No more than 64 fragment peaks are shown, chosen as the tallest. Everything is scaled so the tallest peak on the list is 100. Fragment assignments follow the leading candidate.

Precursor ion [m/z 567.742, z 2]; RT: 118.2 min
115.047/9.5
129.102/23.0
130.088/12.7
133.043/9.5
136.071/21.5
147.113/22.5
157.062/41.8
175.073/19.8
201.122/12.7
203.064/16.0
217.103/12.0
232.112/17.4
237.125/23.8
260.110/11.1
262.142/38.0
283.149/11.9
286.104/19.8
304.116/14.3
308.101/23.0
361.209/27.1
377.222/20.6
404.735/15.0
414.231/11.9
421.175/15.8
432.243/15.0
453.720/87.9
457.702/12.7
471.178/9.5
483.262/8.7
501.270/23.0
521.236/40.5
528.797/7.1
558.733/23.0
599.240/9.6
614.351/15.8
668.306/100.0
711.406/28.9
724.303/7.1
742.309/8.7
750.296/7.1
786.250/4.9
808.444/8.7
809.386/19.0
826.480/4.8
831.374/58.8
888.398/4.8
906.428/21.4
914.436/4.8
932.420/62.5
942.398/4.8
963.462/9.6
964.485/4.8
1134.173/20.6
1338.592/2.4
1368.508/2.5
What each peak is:
y1-H2O: 129.102
y1-NH3: 130.088
Imm-C(cam): 133.043
y1: 147.113
a2: 175.073
b2: 203.064
y2: 262.142
b3-H2O: 286.104
b3: 304.116
y3: 361.209
y7-H2O^2: 457.702
y4: 521.236
precursor-H2O^2: 558.733
y5: 668.306
y6: 831.374
y7: 932.420
Candidates:
1) SDTYFC[Carbamidomethyl]VDK | confident, 99%
Mods: carbamidomethylation on C6; Formula: C49H71N11O18S; Theoretical neutral mass: 1133.4699 Da; Share of listed intensity explained: 46%; Backbone bonds with an ion: 7 of 8; Neutral mass: 1133.469 Da; Order not shown by the fragments: S1-D2

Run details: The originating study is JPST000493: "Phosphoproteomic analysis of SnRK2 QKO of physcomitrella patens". Phosphopeptide analysis by LC-MS/MS on a TripleTOF 5600; identification with Mascot and label-free quantification with Skyline. Experimental condition: organism: Physcomitrella patens. For digestion, trypsin was used. The peptides were measured on TripleTOF 5600.